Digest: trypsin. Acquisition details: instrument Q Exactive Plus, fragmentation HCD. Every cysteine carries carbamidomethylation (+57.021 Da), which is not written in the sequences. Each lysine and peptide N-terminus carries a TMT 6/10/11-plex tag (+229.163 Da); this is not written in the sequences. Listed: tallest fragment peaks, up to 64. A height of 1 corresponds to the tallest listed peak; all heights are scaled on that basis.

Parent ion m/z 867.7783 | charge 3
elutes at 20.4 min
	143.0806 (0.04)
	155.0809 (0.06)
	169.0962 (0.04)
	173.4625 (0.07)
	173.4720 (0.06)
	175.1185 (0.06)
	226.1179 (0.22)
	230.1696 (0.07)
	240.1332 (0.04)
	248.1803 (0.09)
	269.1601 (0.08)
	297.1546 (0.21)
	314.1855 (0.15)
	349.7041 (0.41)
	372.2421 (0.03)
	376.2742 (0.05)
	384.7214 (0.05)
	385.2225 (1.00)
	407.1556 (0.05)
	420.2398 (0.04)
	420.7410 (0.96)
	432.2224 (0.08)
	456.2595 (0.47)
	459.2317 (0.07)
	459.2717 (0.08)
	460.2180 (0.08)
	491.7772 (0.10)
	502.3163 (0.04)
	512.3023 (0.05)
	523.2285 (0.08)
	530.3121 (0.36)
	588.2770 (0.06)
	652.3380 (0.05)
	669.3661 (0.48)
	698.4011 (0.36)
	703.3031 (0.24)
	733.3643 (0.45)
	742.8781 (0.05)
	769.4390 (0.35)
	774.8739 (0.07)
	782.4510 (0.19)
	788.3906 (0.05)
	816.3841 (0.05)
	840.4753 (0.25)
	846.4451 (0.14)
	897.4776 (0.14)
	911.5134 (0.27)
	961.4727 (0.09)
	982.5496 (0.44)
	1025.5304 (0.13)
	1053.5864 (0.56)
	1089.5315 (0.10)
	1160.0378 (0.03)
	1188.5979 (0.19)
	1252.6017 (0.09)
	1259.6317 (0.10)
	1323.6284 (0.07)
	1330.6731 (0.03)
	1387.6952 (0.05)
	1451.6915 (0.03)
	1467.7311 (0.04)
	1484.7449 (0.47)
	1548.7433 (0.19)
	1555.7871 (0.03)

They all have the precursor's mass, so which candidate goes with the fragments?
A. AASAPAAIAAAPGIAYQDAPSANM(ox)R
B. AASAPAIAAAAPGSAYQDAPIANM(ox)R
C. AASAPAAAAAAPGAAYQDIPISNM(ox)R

The peptide is AASAPAAAAAAPGAAYQDIPISNM(ox)R (C). Match counts for b and y ions: 6 for A, 5 for B and 20 for C.

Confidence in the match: 99%
Assigned peaks:
175.1185	y(1)
523.2285	y(4)
733.3643	y(6)
846.4451	y(7)
961.4727	y(8)
1089.5315	y(9)
1252.6017	y(10)
1323.6284	y(11)
1451.6915	y(13)
1548.7433	y(14)
774.8739	y(14)(2+)
372.2421	b(2)
459.2717	b(3)
530.3121	b(4)
698.4011	b(6)
769.4390	b(7)
840.4753	b(8)
911.5134	b(9)
982.5496	b(10)
1053.5864	b(11)
459.2317	y(4)-CH4SO
669.3661	y(6)-CH4SO
782.4510	y(7)-CH4SO
897.4776	y(8)-CH4SO
1025.5304	y(9)-CH4SO
1188.5979	y(10)-CH4SO
1259.6317	y(11)-CH4SO
1330.6731	y(12)-CH4SO
1387.6952	y(13)-CH4SO
1484.7449	y(14)-CH4SO
742.8781	y(14)-CH4SO(2+)
1555.7871	y(15)-CH4SO
512.3023	b(4)-H2O
502.3163	a(4)
226.1179	APG internal
240.1332	APA internal
297.1546	AAPG internal
407.1556	YQD internal
460.2180	PGAAY internal
588.2770	PGAAYQ internal
230.1696	whole tag